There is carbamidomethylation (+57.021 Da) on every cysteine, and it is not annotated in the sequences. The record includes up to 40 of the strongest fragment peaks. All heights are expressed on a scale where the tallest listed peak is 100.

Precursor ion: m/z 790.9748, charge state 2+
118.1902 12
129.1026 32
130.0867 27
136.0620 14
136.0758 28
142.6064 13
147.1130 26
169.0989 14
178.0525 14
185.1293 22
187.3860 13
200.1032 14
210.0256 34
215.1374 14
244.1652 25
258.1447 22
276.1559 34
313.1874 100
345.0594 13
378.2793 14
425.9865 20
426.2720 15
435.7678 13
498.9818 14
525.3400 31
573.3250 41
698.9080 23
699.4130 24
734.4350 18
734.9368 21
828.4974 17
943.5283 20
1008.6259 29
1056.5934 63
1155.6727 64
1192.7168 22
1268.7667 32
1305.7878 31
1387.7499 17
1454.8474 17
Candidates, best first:
#1 LAQLVIDRVPSIEK, probability 99%
Mods: none; Monoisotopic mass: 1579.9297 Da; Error: +3.4 ppm; Explained intensity: 72%; Cleavages seen: 11 of 13; Neutral mass: 1579.935 Da
Assigned peaks: y1-18 (129.10), y1-17 (130.09), y1 (147.11), b2 (185.13), int. AQ (200.10), y2-18 (258.14), y2 (276.16), b3 (313.19), b4 (426.27), b5 (525.34), y5 (573.33), y12^2 (698.91), y12^2+i (699.41), y13^2 (734.44), y13^2+i (734.94), y7 (828.50), y8 (943.53), b9 (1008.63), y9 (1056.59), y10 (1155.67), b11 (1192.72), y11 (1268.77), b12 (1305.79)

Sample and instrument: Sample source (organism): Staphylococcus aureus. The study examines how the atypical small RNA RsaC of Staphylococcus aureus controls the oxidative stress response, manganese import and nutritional immunity. Label-free proteomics compared cytoplasmic proteins of tested strains grown for 6 h in BHI or in manganese-depleted (chelex-treated) BHI with or without added MnCl2. The sample: material: cytoplasmic proteins; method: label-free nanoLC-MS/MS. Peptides were produced with trypsin as the protease.